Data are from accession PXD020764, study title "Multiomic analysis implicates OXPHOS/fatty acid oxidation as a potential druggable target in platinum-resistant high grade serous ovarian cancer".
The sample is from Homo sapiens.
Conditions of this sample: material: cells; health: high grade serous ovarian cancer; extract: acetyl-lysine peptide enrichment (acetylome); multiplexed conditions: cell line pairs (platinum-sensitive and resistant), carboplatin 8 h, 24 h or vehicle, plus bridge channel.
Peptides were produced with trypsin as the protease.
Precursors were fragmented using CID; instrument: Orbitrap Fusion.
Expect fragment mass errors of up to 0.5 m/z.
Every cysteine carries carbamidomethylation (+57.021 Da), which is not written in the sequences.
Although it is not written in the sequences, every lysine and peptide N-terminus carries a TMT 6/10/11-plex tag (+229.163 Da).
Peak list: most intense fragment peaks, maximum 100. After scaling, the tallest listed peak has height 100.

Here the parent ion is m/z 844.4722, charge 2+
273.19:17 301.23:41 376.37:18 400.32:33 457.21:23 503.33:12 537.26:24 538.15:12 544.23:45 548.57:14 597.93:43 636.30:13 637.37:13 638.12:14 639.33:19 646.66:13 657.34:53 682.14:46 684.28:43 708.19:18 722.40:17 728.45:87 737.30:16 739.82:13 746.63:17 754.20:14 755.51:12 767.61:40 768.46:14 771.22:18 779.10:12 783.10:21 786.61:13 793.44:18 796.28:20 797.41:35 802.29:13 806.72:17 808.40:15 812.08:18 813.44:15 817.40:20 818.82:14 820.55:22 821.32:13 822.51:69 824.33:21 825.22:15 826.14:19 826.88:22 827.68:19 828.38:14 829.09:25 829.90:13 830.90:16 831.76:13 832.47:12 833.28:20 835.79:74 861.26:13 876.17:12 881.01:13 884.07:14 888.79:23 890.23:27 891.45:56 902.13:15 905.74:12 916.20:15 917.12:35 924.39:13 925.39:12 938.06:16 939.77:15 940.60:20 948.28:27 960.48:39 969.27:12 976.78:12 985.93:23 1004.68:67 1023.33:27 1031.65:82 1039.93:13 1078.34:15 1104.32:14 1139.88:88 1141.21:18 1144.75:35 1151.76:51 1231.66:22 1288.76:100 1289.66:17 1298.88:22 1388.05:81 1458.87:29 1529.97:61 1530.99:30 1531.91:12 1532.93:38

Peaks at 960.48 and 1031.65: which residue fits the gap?
Difference 71.17, in line with alanine (A) (residue mass 71.04).

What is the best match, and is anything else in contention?
  AVGSIAYLFFTNR | 99%

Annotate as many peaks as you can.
[(1288.76, "y11"), (728.45, "b6"), (1031.65, "y8"), (1388.05, "y12"), (835.79, "precursor-H2O^2"), (1004.68, "b8"), (891.45, "b7"), (657.34, "b5"), (1151.76, "b9"), (544.23, "b4"), (684.28, "y5"), (301.23, "b1"), (960.48, "y7"), (1144.75, "y9"), (797.41, "y6"), (400.32, "b2"), (537.26, "y4"), (457.21, "b3"), (1231.66, "y10"), (1298.88, "b10"), (639.33, "b5-H2O"), (273.19, "a1"), (1289.66, "y11 13C")]

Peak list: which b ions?
b1, b2, b3, b4, b5, b6, b7, b8, b9 and b10.

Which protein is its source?
Low-density lipoprotein receptor (LDLR, P01130), residues 394 to 406.